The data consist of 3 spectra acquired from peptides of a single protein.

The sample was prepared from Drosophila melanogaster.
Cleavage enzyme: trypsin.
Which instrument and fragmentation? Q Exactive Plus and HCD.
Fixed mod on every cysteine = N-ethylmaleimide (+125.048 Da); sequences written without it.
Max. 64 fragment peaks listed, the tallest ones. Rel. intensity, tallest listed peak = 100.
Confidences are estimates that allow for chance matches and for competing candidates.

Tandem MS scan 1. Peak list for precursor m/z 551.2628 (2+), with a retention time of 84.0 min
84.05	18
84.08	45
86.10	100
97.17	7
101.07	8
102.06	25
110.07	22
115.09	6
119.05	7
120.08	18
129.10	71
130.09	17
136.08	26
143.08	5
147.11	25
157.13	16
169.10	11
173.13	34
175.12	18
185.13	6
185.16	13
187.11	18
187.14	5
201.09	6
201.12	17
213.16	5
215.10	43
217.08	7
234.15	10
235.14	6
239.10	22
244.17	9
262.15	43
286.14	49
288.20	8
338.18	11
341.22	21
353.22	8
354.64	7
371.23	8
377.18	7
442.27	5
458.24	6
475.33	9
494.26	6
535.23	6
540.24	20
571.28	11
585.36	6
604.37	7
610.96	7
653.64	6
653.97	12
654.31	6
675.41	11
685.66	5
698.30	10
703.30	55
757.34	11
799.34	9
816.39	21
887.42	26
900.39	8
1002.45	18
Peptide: VDALYYDSR [0.99]
Interpreted peaks: 86.10 imm(L/I) | 136.08 imm(Y) | 157.13 internal AL-CO | 175.12 y1 | 185.13 internal AL | 187.11 a2 | 215.10 b2 | 262.15 y2 | 286.14 b3 | 377.18 y3 | 540.24 y4 | 703.30 y5 | 816.39 y6 | 887.42 y7 | 1002.45 y8
Likely co-fragmented peptide: SLTTYMNDR [z=2] - 201.12 b2 | 535.23 y4 | 698.30 y5 | 799.34 y6 | 900.39 y7

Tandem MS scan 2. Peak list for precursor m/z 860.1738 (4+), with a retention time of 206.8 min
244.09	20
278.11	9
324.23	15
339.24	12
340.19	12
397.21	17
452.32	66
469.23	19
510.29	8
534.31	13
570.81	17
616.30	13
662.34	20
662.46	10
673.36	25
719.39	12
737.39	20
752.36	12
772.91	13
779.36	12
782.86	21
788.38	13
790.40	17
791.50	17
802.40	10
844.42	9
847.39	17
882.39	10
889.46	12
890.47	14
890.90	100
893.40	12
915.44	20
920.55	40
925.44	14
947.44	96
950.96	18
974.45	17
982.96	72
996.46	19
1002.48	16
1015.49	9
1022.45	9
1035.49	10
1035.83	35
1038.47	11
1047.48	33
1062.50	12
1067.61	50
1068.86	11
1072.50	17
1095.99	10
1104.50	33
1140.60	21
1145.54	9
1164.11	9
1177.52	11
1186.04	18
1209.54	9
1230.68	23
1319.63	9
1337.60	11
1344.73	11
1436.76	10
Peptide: KPLIPLEEFYNEALSENIQM(+15.99)HHDYLSYK [0.99]
Interpreted peaks: 244.09 internal NE | 278.11 internal YN | 324.23 internal PLI | 339.24 b3 | 340.19 internal PLE | 397.21 y3 | 452.32 b4 | 469.23 internal PLEE | 510.29 y4 | 534.31 b9(2+) | 616.30 internal PLEEF | 662.46 b6 | 673.36 y5 | 737.39 b12(2+) | 772.91 b13(2+) | 779.36 internal PLEEFY | 782.86 y12(2+) | 788.38 y6 | 791.50 b7 | 847.39 y13(2+) | 882.39 y14-NH3(2+) | 890.90 y14(2+) | 915.44 y15-CH4SO(2+) | 920.55 b8 | 925.44 y7 | 947.44 y15(2+) | 950.96 y16-CH4SO(2+) | 974.45 y16-NH3(2+) | 982.96 y16(2+) | 1038.47 y17-H2O(2+) | 1047.48 y17(2+) | 1062.50 y8 | 1067.61 b9 | 1072.50 y18-CH4SO(2+) | 1095.99 y18-NH3(2+) | 1104.50 y18(2+) | 1145.54 y9-CH4SO | 1177.52 y19-NH3(2+) | 1186.04 y19(2+) | 1209.54 y9 | 1230.68 b10 | 1337.60 y10 | 1344.73 b11

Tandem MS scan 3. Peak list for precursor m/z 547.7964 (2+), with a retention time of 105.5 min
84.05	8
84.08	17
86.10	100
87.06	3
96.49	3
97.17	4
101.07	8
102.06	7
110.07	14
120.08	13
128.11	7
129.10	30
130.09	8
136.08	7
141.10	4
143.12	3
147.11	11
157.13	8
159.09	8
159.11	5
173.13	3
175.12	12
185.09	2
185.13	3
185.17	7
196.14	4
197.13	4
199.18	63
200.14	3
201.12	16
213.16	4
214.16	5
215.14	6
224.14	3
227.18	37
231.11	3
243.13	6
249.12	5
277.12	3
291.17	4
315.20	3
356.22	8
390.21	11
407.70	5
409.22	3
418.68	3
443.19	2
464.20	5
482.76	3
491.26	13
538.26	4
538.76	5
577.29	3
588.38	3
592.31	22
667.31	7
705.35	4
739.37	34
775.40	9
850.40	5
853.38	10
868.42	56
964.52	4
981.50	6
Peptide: LLEFTTGSAR [0.99]
Interpreted peaks: 84.05 imm(E-H2O) | 86.10 imm(L/I) | 102.06 imm(E) | 120.08 imm(F) | 175.12 y1 | 199.18 a2 | 215.14 internal LE-CO | 227.18 b2 | 231.11 internal FT-H2O | 243.13 internal LE | 249.12 internal FT | 277.12 internal EF | 356.22 b3 | 390.21 y4 | 491.26 y5 | 592.31 y6 | 739.37 y7 | 850.40 y8-H2O | 868.42 y8 | 981.50 y9

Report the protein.
HECT-type E3 ubiquitin transferase (Ube3a, Q9VTH1).

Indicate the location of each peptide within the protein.
KPLIPLEEFYNEALSENIQMHHDYLSYK (523-550), VDALYYDSR (581-589), LLEFTTGSAR (903-912).

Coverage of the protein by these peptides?
A total of 47 of 973 residues (5%).